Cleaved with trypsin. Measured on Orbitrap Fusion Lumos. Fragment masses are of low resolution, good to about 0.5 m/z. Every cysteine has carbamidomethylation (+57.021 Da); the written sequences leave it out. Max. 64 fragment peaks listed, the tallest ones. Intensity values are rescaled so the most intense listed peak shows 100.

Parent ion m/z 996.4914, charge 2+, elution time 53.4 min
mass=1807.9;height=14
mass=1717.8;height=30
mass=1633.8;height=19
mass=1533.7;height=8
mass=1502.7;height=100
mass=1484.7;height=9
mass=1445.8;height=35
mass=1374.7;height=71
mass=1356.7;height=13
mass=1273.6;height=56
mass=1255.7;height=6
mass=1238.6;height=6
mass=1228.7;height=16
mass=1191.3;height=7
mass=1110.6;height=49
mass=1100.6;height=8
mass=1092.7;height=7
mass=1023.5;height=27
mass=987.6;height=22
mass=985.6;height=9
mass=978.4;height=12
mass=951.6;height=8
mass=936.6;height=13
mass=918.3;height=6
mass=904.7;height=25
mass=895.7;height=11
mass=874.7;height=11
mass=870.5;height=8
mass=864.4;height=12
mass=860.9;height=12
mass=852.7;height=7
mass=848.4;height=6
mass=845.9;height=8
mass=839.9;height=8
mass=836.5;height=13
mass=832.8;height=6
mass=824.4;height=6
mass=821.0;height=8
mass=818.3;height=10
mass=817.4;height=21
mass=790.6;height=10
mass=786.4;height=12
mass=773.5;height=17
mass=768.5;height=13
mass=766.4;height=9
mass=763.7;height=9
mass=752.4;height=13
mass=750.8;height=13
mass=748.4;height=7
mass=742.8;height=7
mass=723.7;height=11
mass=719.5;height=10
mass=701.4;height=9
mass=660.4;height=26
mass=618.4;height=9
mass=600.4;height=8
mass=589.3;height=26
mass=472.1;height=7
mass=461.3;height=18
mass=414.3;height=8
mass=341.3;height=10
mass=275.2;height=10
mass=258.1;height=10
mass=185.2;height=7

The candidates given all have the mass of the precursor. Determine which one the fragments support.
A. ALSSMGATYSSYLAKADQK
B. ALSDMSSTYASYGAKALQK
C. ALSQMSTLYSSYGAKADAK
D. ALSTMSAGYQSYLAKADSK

ALSSMGATYSSYLAKADQK (A). Matched b and y fragment ions: 23 for A, 8 for B, 10 for C and 10 for D.

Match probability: 0.99
Matched peaks:
275.2	y2
461.3	y4
589.3	y5
660.4	y6
773.5	y7
936.6	y8
1023.5	y9
1110.6	y10
1273.6	y11
1374.7	y12
1445.8	y13
723.7	y13++
1502.7	y14
1633.8	y15
817.4	y15++
860.9	y16++
1807.9	y17
904.7	y17++
185.2	b2
618.4	b7
719.5	b8
766.4	b15++
1717.8	b17
258.1	y2-NH3
1092.7	y10-H2O
1255.7	y11-H2O
1356.7	y12-H2O
1484.7	y14-H2O
742.8	y14-H2O++
341.3	b4-H2O
472.1	b5-H2O
600.4	b7-H2O
701.4	b8-H2O
864.4	b9-H2O
987.6	p-H2O++